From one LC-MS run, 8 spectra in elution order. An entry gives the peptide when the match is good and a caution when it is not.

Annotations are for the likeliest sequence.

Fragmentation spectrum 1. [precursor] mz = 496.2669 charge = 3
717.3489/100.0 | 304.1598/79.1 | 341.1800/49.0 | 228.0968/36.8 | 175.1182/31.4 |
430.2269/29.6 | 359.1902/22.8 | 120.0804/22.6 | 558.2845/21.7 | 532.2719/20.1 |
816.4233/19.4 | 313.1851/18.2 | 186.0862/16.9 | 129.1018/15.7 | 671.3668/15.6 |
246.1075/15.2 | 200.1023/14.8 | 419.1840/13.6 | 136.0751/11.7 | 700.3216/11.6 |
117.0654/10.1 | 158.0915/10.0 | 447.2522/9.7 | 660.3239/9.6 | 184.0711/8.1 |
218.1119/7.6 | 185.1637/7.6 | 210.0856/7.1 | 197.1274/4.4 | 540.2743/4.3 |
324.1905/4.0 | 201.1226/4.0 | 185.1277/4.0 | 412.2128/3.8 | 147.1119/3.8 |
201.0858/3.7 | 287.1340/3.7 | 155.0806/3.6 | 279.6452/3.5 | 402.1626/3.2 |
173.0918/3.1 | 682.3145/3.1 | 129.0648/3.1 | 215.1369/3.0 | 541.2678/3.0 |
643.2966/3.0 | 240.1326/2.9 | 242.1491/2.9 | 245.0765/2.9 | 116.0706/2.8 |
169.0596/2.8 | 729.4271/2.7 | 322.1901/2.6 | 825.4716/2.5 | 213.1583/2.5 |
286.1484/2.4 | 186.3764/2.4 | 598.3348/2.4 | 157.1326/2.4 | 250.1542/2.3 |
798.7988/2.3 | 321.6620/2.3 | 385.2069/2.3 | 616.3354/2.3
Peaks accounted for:
| m/z | ion |
|---|---|
| 175.1182 | y1 +R |
| 304.1598 | y2 +E |
| 419.1840 | y3 +D |
| 532.2719 | y4 +L |
| 660.3239 | y5 +Q |
| 717.3489 | y6 +G |
| 816.4233 | y7 +V |
| 246.1075 | b2 +[+57.0215]-ST |
| 359.1902 | b3 +I |
| 430.2269 | b4 +A |
| 558.2845 | b5 +Q |
| 671.3668 | b6 +L |
| 158.0915 | y1-NH3 |
| 286.1484 | y2-H2O |
| 287.1340 | y2-NH3 |
| 402.1626 | y3-NH3 |
| 643.2966 | y5-NH3 |
| 321.6620 | y5-H2O++ |
| 700.3216 | y6-NH3 |
| 228.0968 | b2-H2O |
| 341.1800 | b3-H2O |
| 412.2128 | b4-H2O |
| 540.2743 | b5-H2O |
| 117.0654 | a1 |
| 218.1119 | a2 |
| 157.1326 | internal IA-CO |
| 185.1277 | internal IA |
| 185.1637 | internal LV-CO |
| 186.0862 | internal GQ |
| 197.1274 | internal TI-H2O |
| 200.1023 | internal AQ |
| 213.1583 | internal LV |
| 215.1369 | internal TI |
| 242.1491 | internal QL |
| 245.0765 | internal DE |
| 313.1851 | internal IAQ |
Peptide: [+57.0215]-STIAQLVGQLDER
Probability: 75%
Close rivals: none of these (prob. 25%)

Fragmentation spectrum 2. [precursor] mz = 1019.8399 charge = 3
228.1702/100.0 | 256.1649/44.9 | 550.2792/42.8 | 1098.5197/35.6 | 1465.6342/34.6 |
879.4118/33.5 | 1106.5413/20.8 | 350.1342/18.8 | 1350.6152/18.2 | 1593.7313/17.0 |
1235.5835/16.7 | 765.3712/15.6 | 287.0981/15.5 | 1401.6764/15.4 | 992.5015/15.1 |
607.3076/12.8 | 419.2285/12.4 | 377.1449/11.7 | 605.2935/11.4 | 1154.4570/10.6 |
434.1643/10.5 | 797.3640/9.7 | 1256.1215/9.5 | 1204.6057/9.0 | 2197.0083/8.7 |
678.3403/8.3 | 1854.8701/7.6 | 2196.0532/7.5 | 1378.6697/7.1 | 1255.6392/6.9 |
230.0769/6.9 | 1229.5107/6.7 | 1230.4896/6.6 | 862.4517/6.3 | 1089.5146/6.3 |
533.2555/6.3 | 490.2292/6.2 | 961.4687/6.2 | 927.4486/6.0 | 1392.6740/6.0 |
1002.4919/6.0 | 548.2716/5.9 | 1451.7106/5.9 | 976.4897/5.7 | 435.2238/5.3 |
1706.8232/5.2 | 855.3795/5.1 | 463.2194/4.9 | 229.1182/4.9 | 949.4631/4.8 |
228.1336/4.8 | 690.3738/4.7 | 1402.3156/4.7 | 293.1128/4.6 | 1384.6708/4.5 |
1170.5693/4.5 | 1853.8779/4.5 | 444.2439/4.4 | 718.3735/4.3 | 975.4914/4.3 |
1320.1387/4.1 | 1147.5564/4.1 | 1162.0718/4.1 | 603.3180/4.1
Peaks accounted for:
| m/z | ion |
|---|---|
| 1170.5693 | y20++ |
| 1255.6392 | y22++ +GL |
| 1320.1387 | y23++ +E |
| 1401.6764 | y24++ +Y |
| 256.1649 | b2 +[+57.0215]-VV |
| 419.2285 | b3 +Y |
| 548.2716 | b4 +E |
| 605.2935 | b5 +G |
| 718.3735 | b6 +L |
| 1162.0718 | y20-NH3++ |
| 1392.6740 | y24-H2O++ |
| 228.1702 | a2 |
| 228.1336 | internal GGL |
| 350.1342 | internal YEG |
| 463.2194 | internal YEGL |
Peptide: [+57.0215]-VVYEGLKGGLDFLKDDENINSQPFM[+15.9949]R
Probability: 35%
Close rivals: none of these (prob. 65%)

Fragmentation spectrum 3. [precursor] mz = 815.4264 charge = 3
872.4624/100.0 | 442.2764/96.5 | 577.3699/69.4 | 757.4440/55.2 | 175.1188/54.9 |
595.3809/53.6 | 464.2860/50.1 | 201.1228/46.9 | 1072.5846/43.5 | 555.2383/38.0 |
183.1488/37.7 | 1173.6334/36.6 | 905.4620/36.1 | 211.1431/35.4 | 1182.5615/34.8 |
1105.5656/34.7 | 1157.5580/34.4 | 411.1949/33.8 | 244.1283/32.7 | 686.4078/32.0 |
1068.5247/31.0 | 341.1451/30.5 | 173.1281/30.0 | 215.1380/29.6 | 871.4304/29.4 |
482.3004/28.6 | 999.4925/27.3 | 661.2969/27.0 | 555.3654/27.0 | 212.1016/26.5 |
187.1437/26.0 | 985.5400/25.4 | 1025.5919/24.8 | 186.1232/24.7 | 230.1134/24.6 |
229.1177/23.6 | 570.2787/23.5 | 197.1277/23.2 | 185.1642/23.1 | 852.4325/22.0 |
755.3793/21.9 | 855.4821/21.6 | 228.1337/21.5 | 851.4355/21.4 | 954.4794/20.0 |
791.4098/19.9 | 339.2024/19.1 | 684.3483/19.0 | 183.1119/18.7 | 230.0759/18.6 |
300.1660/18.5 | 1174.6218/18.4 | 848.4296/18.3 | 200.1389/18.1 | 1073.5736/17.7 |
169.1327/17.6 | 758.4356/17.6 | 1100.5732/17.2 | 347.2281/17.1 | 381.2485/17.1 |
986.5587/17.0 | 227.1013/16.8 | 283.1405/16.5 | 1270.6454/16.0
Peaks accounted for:
| m/z | ion |
|---|---|
| 347.2281 | y3 +TVK |
| 791.4098 | y7 |
| 905.4620 | y8 +N |
| 1068.5247 | y9 +Y |
| 1182.5615 | y10 +N |
| 755.3793 | y13++ +VDI |
| 381.2485 | b3 +[+57.0215]-LPI |
| 482.3004 | b4 +T |
| 595.3809 | b5 +I |
| 464.2860 | b4-H2O |
| 577.3699 | b5-H2O |
Peptide: [+57.0215]-LPITIPENVDINYNDSEITVK
Probability: 35%
Close rivals: none of these (prob. 65%)

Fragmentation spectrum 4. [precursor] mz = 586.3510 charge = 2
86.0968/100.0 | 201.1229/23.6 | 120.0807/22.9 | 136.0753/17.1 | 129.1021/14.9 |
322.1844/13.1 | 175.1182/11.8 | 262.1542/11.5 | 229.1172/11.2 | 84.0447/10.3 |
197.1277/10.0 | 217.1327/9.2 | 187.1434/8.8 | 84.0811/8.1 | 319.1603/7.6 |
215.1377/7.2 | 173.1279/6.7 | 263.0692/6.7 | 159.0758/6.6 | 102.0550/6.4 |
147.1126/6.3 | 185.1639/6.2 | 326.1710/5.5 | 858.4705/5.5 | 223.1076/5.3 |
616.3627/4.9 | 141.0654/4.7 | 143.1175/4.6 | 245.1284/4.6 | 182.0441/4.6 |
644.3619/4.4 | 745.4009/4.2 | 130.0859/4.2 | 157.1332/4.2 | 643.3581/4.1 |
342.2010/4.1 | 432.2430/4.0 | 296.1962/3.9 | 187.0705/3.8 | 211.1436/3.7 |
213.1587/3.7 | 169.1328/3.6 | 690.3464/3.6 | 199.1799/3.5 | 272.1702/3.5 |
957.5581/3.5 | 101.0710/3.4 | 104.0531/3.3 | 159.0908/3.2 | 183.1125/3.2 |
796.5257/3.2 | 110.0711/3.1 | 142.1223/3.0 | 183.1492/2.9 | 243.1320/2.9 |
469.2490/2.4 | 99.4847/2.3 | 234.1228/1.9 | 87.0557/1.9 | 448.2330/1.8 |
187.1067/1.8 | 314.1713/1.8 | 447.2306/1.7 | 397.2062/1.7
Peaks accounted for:
| m/z | ion |
|---|---|
| 147.1126 | y1 +K |
| 319.1603 | y2 +D[+57.0215] |
| 432.2430 | y3 +L |
| 616.3627 | y5 +AL |
| 745.4009 | y6 +E |
| 957.5581 | y8 +VL |
| 215.1377 | b2 +IT |
| 129.1021 | y1-H2O |
| 130.0859 | y1-NH3 |
| 197.1277 | b2-H2O |
| 296.1962 | b3-H2O |
| 187.1434 | a2 |
| 314.1713 | internal LEA |
| 342.2010 | internal VLE |
| 84.0447 | Imm-E-H2O |
| 84.0811 | Imm-K-NH3 |
| 86.0968 | Imm-L/I |
| 102.0550 | Imm-E |
Peptide: ITVLEALLD[+57.0215]K
Probability: 75%
Close rivals: none of these (prob. 25%)

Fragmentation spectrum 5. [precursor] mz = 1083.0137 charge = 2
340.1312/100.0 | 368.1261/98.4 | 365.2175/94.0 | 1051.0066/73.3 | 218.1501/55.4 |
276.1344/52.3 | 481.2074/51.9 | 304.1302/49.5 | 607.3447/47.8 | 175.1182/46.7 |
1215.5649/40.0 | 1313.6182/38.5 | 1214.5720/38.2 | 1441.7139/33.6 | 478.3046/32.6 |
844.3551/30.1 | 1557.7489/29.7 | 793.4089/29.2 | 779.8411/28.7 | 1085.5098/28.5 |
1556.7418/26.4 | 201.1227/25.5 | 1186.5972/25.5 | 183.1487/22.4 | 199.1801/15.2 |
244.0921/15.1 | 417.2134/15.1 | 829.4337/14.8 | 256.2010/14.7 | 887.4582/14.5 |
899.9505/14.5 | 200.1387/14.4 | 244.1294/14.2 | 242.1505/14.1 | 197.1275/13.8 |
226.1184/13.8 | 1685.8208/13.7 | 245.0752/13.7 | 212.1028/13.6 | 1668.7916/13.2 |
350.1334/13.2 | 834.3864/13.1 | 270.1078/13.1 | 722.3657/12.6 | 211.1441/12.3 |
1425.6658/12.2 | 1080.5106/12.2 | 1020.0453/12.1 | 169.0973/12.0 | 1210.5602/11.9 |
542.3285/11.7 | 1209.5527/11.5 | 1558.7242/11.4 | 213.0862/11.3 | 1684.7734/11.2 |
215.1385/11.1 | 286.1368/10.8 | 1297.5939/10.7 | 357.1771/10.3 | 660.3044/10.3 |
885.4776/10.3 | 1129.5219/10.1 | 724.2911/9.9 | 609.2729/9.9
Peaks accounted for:
| m/z | ion |
|---|---|
| 218.1501 | y2 +AK |
| 365.2175 | y3 +F |
| 478.3046 | y4 +I |
| 607.3447 | y5 +E |
| 722.3657 | y6 +D |
| 793.4089 | y7 +A |
| 1085.5098 | y9 +EY |
| 1214.5720 | y10 +E |
| 1313.6182 | y11 +V |
| 1441.7139 | y12 +K |
| 1556.7418 | y13 +D |
| 1684.7734 | y14 +Q |
| 368.1261 | b2 +[+57.0215]-M[+15.9949]Y |
| 481.2074 | b3 +I |
| 609.2729 | b4 +Q |
| 724.2911 | b5 +D |
| 1080.5106 | b8 +KVE |
| 1209.5527 | b9 +E |
| 779.8411 | b12++ +YAD |
| 844.3551 | b13++ +E |
| 200.1387 | y2-H2O |
| 201.1227 | y2-NH3 |
| 304.1302 | b2-CH4SO |
| 417.2134 | b3-CH4SO |
| 834.3864 | b6-H2O |
| 887.4582 | b7-CH4SO |
| 340.1312 | a2 |
| 1051.0066 | p-CH4SO++ |
| 242.1505 | internal IQ |
| 244.0921 | internal QD |
| 244.1294 | internal DK |
| 245.0752 | internal DE |
| 350.1334 | internal YAD |
| 357.1771 | internal IQD |
| 1210.5602 | b9 13C |
| 1215.5649 | y10 13C |
| 1557.7489 | y13 13C |
Peptide: [+57.0215]-M[+15.9949]YIQDKVEEYADEIFAK
Probability: 70%
Close rivals: none of these (prob. 30%)

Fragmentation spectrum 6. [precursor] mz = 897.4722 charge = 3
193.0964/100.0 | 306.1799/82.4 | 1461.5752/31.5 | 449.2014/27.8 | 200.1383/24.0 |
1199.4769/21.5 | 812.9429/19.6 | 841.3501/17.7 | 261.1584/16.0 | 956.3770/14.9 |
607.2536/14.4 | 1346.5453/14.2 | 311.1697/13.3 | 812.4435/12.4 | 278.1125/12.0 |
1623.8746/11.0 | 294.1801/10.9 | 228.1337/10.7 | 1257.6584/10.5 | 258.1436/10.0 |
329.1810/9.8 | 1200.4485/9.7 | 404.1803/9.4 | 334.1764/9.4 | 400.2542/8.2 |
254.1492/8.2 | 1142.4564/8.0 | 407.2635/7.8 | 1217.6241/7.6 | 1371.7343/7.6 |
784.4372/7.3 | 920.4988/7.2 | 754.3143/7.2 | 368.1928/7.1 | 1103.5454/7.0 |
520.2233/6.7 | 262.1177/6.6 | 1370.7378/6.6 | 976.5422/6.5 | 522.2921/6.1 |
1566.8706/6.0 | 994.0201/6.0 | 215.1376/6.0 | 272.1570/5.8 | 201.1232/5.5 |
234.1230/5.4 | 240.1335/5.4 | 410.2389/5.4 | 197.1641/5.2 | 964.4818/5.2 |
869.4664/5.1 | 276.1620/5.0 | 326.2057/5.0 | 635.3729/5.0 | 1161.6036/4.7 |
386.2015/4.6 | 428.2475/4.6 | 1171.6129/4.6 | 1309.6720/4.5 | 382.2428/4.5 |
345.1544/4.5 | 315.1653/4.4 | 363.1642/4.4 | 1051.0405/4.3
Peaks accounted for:
| m/z | ion |
|---|---|
| 294.1801 | y2 +FK |
| 407.2635 | y3 +L |
| 522.2921 | y4 +D |
| 635.3729 | y5 +L |
| 976.5422 | y8 +NQV |
| 1257.6584 | y10 +SH[+57.0215] |
| 1370.7378 | y11 +I |
| 1623.8746 | y14 +PGV |
| 812.4435 | y14++ |
| 869.4664 | y15++ +N |
| 272.1570 | b3 +GLT |
| 329.1810 | b4 +G |
| 428.2475 | b5 +V |
| 254.1492 | b3-H2O |
| 311.1697 | b4-H2O |
| 410.2389 | b5-H2O |
| 400.2542 | a5 |
| 812.9429 | y14++ 13C |
| 1371.7343 | y11 13C |
Peptide: GLTGVYNFTNPGVISH[+57.0215]NQVLDLFK
Probability: 75%
Close rivals: none of these (prob. 25%)

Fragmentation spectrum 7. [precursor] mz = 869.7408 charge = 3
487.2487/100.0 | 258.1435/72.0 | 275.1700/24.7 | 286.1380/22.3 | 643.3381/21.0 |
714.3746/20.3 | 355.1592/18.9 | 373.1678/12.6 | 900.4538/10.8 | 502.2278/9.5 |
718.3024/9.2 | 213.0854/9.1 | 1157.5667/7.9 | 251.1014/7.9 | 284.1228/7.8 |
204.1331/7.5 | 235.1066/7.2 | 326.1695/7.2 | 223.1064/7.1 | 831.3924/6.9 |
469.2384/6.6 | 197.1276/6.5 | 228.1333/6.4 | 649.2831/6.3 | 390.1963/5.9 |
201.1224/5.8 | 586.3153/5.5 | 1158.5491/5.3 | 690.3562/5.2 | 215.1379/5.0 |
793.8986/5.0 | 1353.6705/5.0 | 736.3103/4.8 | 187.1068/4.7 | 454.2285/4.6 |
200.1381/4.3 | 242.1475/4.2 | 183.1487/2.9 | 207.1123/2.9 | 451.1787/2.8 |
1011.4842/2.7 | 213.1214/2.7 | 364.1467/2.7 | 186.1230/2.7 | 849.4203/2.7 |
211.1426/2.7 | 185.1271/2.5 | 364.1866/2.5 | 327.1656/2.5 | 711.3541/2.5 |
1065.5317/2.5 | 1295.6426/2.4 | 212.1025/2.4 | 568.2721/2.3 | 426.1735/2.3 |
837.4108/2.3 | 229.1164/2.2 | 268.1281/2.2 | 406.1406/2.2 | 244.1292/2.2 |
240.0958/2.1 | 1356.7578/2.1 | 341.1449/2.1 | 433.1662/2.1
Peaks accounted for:
| m/z | ion |
|---|---|
| 204.1331 | y2 +GK |
| 275.1700 | y3 +A |
| 390.1963 | y4 +D |
| 487.2487 | y5 +P |
| 244.1292 | y5++ |
| 586.3153 | y6 +V |
| 643.3381 | y7 +G |
| 714.3746 | y8 +A |
| 900.4538 | y9 +W |
| 1353.6705 | y13 |
| 286.1380 | b2 +[+57.0215]-DI |
| 373.1678 | b3 +S |
| 649.2831 | b5 +FE |
| 736.3103 | b6 +S |
| 186.1230 | y2-H2O |
| 187.1068 | y2-NH3 |
| 469.2384 | y5-H2O |
| 1011.4842 | y10-NH3 |
| 268.1281 | b2-H2O |
| 355.1592 | b3-H2O |
| 502.2278 | b4-H2O |
| 718.3024 | b6-H2O |
| 258.1435 | a2 |
| 197.1276 | internal PV |
| 201.1224 | internal IS |
| 207.1123 | internal SF-CO |
| 212.1025 | internal NP |
| 213.0854 | internal PD |
| 228.1333 | internal AGV |
| 229.1164 | internal VE |
| 235.1066 | internal SF |
| 284.1228 | internal PDA |
| 326.1695 | internal PVE |
| 341.1449 | internal PDAG |
| 364.1467 | internal SFE |
| 451.1787 | internal SFES |
| 454.2285 | internal PVEQ |
Peptide: [+57.0215]-DISFESLSGM[+15.9949]NPVEQWAGVPDAGK
Probability: 65%
Close rivals: D[+57.0215]ISFESLSGM[+15.9949]NPVEQWAGVPDAGK (prob. 5%); none of these (prob. 30%)
The site of the modification is ambiguous.

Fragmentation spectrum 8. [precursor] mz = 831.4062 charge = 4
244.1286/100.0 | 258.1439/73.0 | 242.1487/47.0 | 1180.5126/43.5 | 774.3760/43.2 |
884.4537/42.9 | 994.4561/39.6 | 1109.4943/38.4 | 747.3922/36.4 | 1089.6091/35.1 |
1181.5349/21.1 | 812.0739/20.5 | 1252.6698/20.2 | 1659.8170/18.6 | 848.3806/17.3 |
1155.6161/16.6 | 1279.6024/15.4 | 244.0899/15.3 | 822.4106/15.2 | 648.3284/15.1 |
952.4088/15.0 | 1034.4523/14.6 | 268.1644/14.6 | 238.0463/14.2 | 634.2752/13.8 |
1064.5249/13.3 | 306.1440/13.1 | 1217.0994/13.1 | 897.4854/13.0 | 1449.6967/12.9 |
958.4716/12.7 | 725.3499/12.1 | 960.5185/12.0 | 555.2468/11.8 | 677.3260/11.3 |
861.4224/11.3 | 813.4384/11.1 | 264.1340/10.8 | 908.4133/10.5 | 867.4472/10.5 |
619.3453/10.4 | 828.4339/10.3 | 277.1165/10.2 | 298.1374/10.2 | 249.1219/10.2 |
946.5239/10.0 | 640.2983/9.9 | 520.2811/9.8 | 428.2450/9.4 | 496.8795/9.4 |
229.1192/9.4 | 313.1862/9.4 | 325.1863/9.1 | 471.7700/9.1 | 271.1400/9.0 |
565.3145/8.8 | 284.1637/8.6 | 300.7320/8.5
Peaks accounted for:
| m/z | ion |
|---|---|
| 565.3145 | y4 |
| 822.4106 | y6 +QE |
| 994.4561 | y8 +GD |
| 1109.4943 | y9 +D |
| 555.2468 | y9++ |
| 1180.5126 | y10 +A |
| 1279.6024 | y11 +V |
| 640.2983 | y11++ |
| 1449.6967 | y13 +GL |
| 725.3499 | y13++ |
| 1659.8170 | y15 +PL |
| 1217.0994 | y22++ |
| 277.1165 | b2 +FE |
| 634.2752 | b5 +DEL |
| 677.3260 | y5-NH3 |
| 249.1219 | a2 |
| 242.1487 | internal LGA |
| 268.1644 | internal PLG |
Peptide: FEDELGAQPPLGFFDPLGLVADGDQEKFDR
Probability: 90%

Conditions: Material from Phaeodactylum tricornutum was analysed. Experimental condition: material: cells. The proteins were cleaved with trypsin. MS/MS acquired on Q Exactive Plus.